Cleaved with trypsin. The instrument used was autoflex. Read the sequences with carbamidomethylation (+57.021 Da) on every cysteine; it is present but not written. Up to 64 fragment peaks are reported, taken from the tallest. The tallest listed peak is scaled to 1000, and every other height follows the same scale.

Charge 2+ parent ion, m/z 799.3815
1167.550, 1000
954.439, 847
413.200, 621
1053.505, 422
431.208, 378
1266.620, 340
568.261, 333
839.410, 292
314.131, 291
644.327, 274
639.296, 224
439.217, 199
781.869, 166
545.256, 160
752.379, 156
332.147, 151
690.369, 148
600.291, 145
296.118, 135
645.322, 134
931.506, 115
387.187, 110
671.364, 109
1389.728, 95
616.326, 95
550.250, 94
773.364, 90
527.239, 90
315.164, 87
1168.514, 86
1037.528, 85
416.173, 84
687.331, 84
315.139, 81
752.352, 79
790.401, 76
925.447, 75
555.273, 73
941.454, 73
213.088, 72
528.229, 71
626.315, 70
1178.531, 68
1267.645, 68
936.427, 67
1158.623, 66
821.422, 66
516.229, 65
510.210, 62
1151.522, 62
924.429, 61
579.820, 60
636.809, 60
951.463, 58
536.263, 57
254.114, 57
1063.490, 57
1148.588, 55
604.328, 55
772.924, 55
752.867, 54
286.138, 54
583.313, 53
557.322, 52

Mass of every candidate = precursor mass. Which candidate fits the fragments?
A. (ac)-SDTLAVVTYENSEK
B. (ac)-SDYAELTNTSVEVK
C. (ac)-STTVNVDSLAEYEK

Answer C: (ac)-STTVNVDSLAEYEK. The matched b and y ions number 0 for A, 0 for B and 13 for C.

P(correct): 99%
Fragment annotation:
1167.550  y10
954.439  y8
413.200  b4-H2O
1053.505  y9
431.208  b4
1266.620  y11
568.261  y4
839.410  y7
314.131  b3-H2O
644.327  b6
639.296  y5
439.217  y3
545.256  b5
752.379  y6
332.147  b3
387.187  internal DSLA
616.326  a6
550.250  y4-H2O
527.239  b5-H2O
315.164  internal TVN
941.454  b9-H2O
213.088  b2-H2O
528.229  b5-NH3
626.315  b6-H2O
936.427  y8-H2O